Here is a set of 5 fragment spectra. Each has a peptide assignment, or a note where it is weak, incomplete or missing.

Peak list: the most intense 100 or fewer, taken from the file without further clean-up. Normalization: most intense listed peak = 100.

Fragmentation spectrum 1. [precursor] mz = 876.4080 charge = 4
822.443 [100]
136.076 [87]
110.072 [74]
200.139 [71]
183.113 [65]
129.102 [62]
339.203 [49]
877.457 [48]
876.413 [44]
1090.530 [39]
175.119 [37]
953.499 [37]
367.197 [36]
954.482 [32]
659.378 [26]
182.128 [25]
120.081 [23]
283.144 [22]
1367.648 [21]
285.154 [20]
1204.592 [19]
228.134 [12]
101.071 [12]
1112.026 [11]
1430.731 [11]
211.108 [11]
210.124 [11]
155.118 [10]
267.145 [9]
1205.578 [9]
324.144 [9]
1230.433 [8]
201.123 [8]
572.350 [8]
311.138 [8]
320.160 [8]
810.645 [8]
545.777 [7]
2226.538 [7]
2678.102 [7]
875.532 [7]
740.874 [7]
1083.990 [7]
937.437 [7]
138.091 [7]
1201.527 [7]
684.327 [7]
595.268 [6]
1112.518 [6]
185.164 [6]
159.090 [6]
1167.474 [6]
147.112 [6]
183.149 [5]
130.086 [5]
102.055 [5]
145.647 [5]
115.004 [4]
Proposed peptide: QVGVYFYDNGHGVLEDNDIYNHMYSGVQIR
Confidence: 0.90
Other contenders: none found
Formula: C156H224N42O49S
Matched intensity: 60%
Protein: F-box only protein 11 (FBXO11, Q86XK2)
Precursor neutral mass: 3501.603 Da
Explained peaks: 175.119 = y1+; 572.350 = y5+; 659.378 = y6+; 822.443 = y7+; 953.499 = y8+; 1090.530 = y9+; 545.777 = y9++; 1204.592 = y10+; 1367.648 = y11+; 684.327 = y11++; 740.874 = y12++; 1112.026 = y19++; 228.134 = b2+; 285.154 = b3+; 210.124 = b2-H2O+; 211.108 = b2-NH3+; 267.145 = b3-H2O+; 367.197 = b4-NH3+; 101.071 = a1+; 200.139 = a2+; 283.144 = internal YF-CO; 311.138 = internal YF; 320.160 = internal GVY; 102.055 = E immonium; 110.072 = H immonium; 120.081 = F immonium; 136.076 = Y immonium; 1112.518 = y19++ isotope

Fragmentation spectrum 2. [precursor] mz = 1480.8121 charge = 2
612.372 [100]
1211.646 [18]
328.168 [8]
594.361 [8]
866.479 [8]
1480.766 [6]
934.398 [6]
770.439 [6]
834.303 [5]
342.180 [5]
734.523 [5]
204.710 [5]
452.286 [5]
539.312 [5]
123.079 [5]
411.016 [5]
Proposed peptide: LPMVAGPLSPQLLTSPFPSVASSAPPLTGK
Confidence: 0.60
Other contenders: none found
Precursor neutral mass: 2959.610 Da
Explained peaks: 612.372 = y6+; 770.439 = y8+; 1211.646 = y13+; 342.180 = b3+; 866.479 = b9+; 594.361 = y6-H2O+; 328.168 = internal PMV; 452.286 = internal PQLL

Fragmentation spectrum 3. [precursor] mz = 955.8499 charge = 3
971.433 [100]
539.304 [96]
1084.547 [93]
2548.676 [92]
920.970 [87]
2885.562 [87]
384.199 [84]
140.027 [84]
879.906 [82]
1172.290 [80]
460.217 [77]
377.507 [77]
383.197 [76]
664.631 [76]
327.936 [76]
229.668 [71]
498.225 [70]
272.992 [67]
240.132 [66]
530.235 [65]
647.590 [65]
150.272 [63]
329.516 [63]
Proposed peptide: EEGILGSILLPSFQIALLTSEDHINR
Confidence: 0.60
Other contenders: none found
Precursor neutral mass: 2864.528 Da
Explained peaks: 539.304 = y4+; 1084.547 = y9+; 920.970 = y16++

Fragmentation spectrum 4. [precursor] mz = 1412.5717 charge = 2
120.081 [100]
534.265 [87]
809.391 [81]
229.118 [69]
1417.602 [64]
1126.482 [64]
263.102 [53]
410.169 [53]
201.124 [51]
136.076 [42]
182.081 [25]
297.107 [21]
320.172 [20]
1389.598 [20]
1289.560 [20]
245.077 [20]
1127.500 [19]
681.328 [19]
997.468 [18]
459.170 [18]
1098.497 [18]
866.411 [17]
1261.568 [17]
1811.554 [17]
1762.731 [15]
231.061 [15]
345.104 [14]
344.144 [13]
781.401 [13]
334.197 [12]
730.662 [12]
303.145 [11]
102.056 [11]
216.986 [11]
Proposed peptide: YRVDFQGMEYQGGDDEFFDLDDY
Confidence: 0.99
Other contenders: none found
Formula: C126H166N28O45S
Matched intensity: 90%
Protein: Eukaryotic peptide chain release factor subunit 1 (ETF1, P62495)
Precursor neutral mass: 2823.129 Da
Explained peaks: 182.081 = y1+; 297.107 = y2+; 320.172 = b2+; 534.265 = b4+; 681.328 = b5+; 809.391 = b6+; 866.411 = b7+; 997.468 = b8+; 1126.482 = b9+; 1289.560 = b10+; 1417.602 = b11+; 303.145 = b2-NH3+; 781.401 = a6+; 1098.497 = a9+; 1261.568 = a10+; 201.124 = internal DL-CO; 229.118 = internal DL; 231.061 = internal DD; 245.077 = internal DE; 263.102 = internal DF; 344.144 = internal DLD; 345.104 = internal GGDD; 410.169 = internal FFD; 459.170 = internal DLDD; 102.056 = E immonium; 120.081 = F immonium; 136.076 = Y immonium

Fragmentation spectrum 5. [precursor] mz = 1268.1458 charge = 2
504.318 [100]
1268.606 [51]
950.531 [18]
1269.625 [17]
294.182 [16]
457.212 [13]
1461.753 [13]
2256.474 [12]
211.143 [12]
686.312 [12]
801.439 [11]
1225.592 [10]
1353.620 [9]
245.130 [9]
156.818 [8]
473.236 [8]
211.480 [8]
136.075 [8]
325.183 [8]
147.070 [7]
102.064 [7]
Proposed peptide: QTIMETLEQGPAQASPSYVPLFK
Confidence: 0.60
Other contenders: none found
Precursor neutral mass: 2534.277 Da
Explained peaks: 294.182 = y2+; 504.318 = y4+; 950.531 = y8+; 1461.753 = y14+; 325.183 = b3-H2O+; 457.212 = b4-NH3+; 686.312 = b6-H2O+; 211.143 = internal PL; 245.130 = internal IM; 136.075 = Y immonium

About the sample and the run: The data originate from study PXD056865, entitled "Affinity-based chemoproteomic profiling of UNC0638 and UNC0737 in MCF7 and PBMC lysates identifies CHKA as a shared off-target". Taxonomy: Homo sapiens. Protease: trypsin. Instrument of acquisition: Q Exactive. The software merged each recognised isotope cluster into one peak at charge 1.